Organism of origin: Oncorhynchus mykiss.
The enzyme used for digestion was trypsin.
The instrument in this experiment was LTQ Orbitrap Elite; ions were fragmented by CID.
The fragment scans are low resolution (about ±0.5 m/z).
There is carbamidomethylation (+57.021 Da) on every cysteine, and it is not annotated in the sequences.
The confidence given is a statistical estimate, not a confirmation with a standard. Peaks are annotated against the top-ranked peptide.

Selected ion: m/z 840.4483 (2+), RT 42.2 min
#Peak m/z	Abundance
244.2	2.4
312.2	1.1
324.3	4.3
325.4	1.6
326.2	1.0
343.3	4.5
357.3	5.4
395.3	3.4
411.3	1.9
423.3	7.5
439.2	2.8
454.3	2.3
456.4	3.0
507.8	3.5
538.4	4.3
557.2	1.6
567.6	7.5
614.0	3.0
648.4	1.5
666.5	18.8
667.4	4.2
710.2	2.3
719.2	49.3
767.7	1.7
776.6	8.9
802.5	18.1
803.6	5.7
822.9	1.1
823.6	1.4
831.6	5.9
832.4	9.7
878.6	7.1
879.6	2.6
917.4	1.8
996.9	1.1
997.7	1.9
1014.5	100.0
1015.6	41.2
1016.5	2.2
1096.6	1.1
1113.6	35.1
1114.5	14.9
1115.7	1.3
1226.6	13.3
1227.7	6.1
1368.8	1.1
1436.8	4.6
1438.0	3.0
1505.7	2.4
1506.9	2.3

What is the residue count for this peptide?
14 residues.

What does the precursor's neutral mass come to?
Neutral mass = 2 × (m/z − 1.00728) = 1678.882 Da.

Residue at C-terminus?
R, that is, arginine.

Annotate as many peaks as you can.
312.2 is y2, 411.3 is y3, 802.5 is y6, 1014.5 is y8, 507.8 is y8++, 1113.6 is y9, 1226.6 is y10, 614.0 is y10++, 1436.8 is y12, 719.2 is y12++, 776.6 is y13++, 244.2 is b2, 454.3 is b4, 567.6 is b5, 666.5 is b6, 878.6 is b8, 1368.8 is b12, 1505.7 is b13, 1096.6 is y9-NH3, 324.3 is b3-NH3, 648.4 is b6-H2O, 831.6 is p-H2O++, 667.4 is b6 isotope, 803.6 is y6 isotope, 879.6 is b8 isotope, 1015.6 is y8 isotope, 1114.5 is y9 isotope, 1227.7 is y10 isotope, 1506.9 is b13 isotope

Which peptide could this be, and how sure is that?
KDPIIVPDNNYVHR [confident]

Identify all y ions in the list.
y2, y3, y6, y8, y9, y10, y12 and y13.

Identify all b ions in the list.
b2, b4, b5, b6, b8, b12 and b13.